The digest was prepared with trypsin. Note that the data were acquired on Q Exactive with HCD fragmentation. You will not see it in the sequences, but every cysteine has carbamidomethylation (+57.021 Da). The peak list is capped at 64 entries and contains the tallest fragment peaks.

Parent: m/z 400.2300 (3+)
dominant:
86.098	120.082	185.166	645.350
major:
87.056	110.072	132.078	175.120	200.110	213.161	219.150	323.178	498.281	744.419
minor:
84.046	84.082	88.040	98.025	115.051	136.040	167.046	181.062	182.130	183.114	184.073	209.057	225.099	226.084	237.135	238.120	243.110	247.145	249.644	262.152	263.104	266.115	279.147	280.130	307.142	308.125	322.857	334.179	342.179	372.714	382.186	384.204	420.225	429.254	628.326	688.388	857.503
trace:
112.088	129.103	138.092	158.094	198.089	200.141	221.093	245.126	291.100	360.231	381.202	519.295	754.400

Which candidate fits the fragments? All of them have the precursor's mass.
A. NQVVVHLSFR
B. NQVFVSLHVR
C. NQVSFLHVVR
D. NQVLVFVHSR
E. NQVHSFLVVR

D (NQVLVFVHSR). A count of matched b and y ions gives 5 for A, 5 for B, 5 for C, 13 for D and 5 for E.

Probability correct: 0.99
Marked peaks: 84.046 Imm-Q-17 | 86.098 Imm-L/I | 87.056 a1 | 110.072 Imm-H | 112.088 Imm-R-17 | 120.082 Imm-F | 158.094 y1-17 | 175.120 y1 | 185.166 internal VL-28 | 200.110 y3(2+) | 213.161 internal VL | 219.150 internal VF-28 | 225.099 b2-18 | 226.084 b2-17 | 237.135 internal VH | 243.110 b2 | 245.126 y2-17 | 247.145 internal VF | 249.644 y4(2+) | 262.152 y2 | 323.178 y5(2+) | 342.179 b3 | 360.231 internal LVF | 372.714 y6(2+) | 381.202 y3-18 | 382.186 y3-17 | 384.204 internal FVH | 429.254 y7(2+) | 498.281 y4 | 628.326 y5-17 | 645.350 y5 | 744.419 y6 | 857.503 y7